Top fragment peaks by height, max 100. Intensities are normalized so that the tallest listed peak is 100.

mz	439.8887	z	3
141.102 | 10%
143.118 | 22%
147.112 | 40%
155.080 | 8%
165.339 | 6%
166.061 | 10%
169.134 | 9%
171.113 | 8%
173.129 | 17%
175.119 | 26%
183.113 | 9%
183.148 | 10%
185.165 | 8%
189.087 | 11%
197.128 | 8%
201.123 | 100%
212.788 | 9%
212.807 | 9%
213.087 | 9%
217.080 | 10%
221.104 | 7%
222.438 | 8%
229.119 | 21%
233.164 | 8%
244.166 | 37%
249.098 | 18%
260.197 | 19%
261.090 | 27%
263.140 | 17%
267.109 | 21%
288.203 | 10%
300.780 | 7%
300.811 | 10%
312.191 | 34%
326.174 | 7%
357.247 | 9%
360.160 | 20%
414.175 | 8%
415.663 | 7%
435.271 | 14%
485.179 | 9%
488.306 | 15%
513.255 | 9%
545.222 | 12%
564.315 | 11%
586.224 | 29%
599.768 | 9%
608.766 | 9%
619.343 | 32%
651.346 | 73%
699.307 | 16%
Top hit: EHFDGIMEVLK - 99%
Formula: C59H92N14O18S
Calculated monoisotopic mass: 1316.6435 Da
Matched intensity: 25%
Cleavages seen: 7 of 10
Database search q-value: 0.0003
Protein match: AarF domain containing kinase 5 (Adck5, G3V9I7)
Location: 528-538
Protein's organism: Rattus norvegicus
Precursor neutral mass: 1316.644 Da
Stretches of unproven order: E1-H2, D4-G5, E8-V9
Peak assignments: 147.112 [y1], 260.197 [y2], 488.306 [y4], 619.343 [y5], 267.109 [b2], 414.175 [b3], 586.224 [b5], 699.307 [b6], 249.098 [b2-H2O], 360.160 [internal MEV]

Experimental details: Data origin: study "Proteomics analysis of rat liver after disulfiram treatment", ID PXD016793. The sample was taken from Rattus norvegicus. The sample: strain: Sprague-Dawley; material: liver; treatment: none (standard diet alone); dose: 0 mg/kg body weight; medium: standard diet; time: 12 weeks. Digestion enzyme: trypsin. The fragmentation method was HCD, and the measurements were made on Q Exactive.